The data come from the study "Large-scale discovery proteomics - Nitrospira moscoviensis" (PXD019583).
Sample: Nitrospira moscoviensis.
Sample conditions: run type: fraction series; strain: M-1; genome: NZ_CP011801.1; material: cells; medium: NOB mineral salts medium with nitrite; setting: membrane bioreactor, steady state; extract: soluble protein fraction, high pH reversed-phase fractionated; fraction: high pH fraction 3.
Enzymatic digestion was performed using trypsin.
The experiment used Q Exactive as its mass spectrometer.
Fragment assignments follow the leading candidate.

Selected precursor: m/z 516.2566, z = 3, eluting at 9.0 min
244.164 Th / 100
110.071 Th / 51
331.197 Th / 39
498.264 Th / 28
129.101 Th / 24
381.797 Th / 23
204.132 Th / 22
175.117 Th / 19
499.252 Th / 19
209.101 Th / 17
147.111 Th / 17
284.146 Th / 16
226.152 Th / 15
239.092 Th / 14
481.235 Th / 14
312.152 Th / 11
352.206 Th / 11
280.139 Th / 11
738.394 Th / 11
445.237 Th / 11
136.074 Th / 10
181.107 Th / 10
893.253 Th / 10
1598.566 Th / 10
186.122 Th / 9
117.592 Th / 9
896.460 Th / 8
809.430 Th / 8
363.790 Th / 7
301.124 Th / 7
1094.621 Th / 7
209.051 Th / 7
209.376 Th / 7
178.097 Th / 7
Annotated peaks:
* 175.12 = y1 +R
* 738.39 = y6
* 809.43 = y7 +A
* 896.46 = y8 +S
* 280.14 = b3 +AAH
* 110.07 = immonium H
* 136.07 = immonium Y
Best match: AAHAYHSAGQQLHR (0.90)
Monoisotopic mass: 1545.7549 Da | Error: -4.5 ppm | Intensity explained: 20% | Taxon: Nitrospira moscoviensis | Observed mass: 1545.748 Da